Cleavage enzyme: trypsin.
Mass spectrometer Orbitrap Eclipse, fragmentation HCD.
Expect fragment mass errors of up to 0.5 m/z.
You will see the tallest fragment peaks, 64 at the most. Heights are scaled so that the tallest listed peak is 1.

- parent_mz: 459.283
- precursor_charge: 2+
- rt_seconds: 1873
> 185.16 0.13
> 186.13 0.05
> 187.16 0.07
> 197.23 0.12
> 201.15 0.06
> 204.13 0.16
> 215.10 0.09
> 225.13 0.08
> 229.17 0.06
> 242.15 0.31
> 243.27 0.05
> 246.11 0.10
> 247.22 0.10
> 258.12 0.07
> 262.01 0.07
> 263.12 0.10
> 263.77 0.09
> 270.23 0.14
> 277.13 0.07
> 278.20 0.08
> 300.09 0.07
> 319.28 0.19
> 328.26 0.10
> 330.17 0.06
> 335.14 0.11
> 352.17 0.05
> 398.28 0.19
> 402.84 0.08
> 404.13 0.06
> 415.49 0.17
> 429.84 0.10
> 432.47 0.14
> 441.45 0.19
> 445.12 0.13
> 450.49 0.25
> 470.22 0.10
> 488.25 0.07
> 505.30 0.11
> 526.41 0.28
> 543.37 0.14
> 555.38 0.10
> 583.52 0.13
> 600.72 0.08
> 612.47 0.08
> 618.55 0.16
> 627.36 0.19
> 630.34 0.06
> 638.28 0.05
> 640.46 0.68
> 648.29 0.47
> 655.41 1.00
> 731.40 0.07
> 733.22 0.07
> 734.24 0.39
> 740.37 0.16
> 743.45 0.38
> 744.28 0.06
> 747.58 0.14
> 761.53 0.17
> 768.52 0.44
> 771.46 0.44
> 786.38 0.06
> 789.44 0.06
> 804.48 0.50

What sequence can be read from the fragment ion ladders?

The precursor ion (m/z 459.283, charge 2+) has a neutral mass of 916.551 Da.

Starting from water plus a proton (19.018), the y series reads from the C-terminus:
y2 278.20: +259.18 = perhaps C(+57.02) + V, or K/Q + M (order unknown)
y3 335.14: +56.94 = G
y(n) 648.29: +313.15 = a gap, left open
y(n) 761.53: +113.24 = L/I
MH+ - last y ion: 156.03 = R

b ions read from the N-terminal end; the starting point is a proton (1.007):
b2 270.23: +269.22 = perhaps L/I + R (order unknown)
b4 470.22: +199.99 = perhaps A + E, or L/I + S, or T + V (order unknown)
b5 583.52: +113.30 = L/I
b6 640.46: +56.94 = G
b7 771.46: +131.00 = M
Interval from the last b ion to the full peptide (MH+ less H2O): 128.09 = K/Q

Putting the steps together: RL<199.99>LGM(K/Q). This is not a full sequence. L is written for L/I.

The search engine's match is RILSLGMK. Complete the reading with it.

LS accounts for the 199.99 gap (calc. 200.116).
Calculated mass 916.553 Da; observed 916.551 Da.

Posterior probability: 0.95
Labelled peaks:
242.15: a2+
270.23: b2+
278.20: y2+
335.14: y3+
450.49: precursor-H2O++
470.22: b4+
555.38: a5+
583.52: b5+
612.47: a6+
630.34: y6-H2O+
640.46: b6+
648.29: y6+
761.53: y7+
771.46: b7+